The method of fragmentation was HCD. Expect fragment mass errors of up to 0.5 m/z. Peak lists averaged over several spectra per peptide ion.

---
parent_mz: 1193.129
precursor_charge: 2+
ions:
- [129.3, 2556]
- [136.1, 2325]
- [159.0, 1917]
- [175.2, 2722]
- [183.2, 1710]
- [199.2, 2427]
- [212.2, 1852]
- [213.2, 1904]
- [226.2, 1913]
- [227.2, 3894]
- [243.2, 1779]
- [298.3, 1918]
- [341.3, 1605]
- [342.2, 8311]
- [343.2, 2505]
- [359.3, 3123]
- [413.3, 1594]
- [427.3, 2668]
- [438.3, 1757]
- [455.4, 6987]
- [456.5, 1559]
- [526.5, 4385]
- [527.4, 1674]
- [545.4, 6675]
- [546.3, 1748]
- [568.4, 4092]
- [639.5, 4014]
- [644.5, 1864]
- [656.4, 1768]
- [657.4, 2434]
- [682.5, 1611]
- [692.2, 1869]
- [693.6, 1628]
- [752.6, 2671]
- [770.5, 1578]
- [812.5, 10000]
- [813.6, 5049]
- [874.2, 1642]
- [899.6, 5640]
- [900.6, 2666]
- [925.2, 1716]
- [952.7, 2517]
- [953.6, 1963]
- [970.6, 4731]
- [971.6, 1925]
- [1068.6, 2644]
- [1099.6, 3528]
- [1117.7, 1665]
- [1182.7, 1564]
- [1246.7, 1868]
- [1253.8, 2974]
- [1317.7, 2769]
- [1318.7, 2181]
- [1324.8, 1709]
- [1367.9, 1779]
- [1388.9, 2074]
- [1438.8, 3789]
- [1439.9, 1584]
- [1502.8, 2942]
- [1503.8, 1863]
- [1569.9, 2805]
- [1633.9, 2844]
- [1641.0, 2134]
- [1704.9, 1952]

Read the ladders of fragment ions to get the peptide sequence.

The precursor has m/z 1193.129 and charge 2+, which gives a neutral mass of 2384.243 Da.

Series: y; read from: C-terminus; start: water plus a proton (19.018):
y1 175.2: +156.2 = R
y3 359.3: +184.1 = maybe A + L/I, or P + S; order not shown
y? 545.4: +186.1 = maybe W, or A + D, or E + G, or S + V; order not shown
y? 644.5: +99.1 = V
y? 812.5: +168.0 = maybe A + P; order not shown
y? 899.6: +87.1 = S
y? 970.6: +71.0 = A
y? 1099.6: +129.0 = E
y? 1246.7: +147.1 = possibly F, or M(+15.99)
y? 1317.7: +71.0 = A
y? 1388.9: +71.2 = A
y? 1502.8: +113.9 = N
y? 1633.9: +131.1 = M
y? 1704.9: +71.0 = A
Subtract the last y ion from the whole peptide (MH+): 680.4 = residues left unassigned

Series: b; read from: N-terminus; start: a proton (1.007):
b2 227.2: +226.2 = maybe E + P, or L/I + L/I; order not shown
b3 342.2: +115.0 = D
b4 455.4: +113.2 = L/I
b5 568.4: +113.0 = L/I
b7 752.6: +184.2 = maybe A + L/I, or P + S; order not shown
b? 1068.6: +316.0 = residues left unassigned

From b 568.4, y 1704.9 and the neutral mass: 113.0 = L/I

So far the sequence reads [226.2]DLLLAMNAA[147.1]EAS[168.0]V[186.1][184.1]R, with masses in place of the unread parts. Mass does not tell L from I, so L stands for either.

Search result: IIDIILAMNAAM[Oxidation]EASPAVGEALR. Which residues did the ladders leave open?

226.2 = II (calculated 226.168)
147.1 = M[Oxidation] (calculated 147.035)
168.0 = PA (calculated 168.090)
186.1 = GE (calculated 186.064)
184.1 = AL (calculated 184.121)
Calculated mass 2384.244 Da; observed 2384.243 Da.

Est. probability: 0.99
Annotation:
mz,ion
175.2,y1
199.2,a2
227.2,b2
341.3,y3-18
342.2,b3
359.3,y3
427.3,a4
455.4,b4
456.5,b4+i
545.4,y5
546.3,y5+i
568.4,b5
644.5,y6
752.6,b7
812.5,y8
813.6,y8+i
899.6,y9
900.6,y9+i
970.6,y10
971.6,y10+i
1068.6,b10
1099.6,y11
1246.7,y12
1317.7,y13
1318.7,y13+i
1388.9,y14
1502.8,y15
1503.8,y15+i
1633.9,y16
1704.9,y17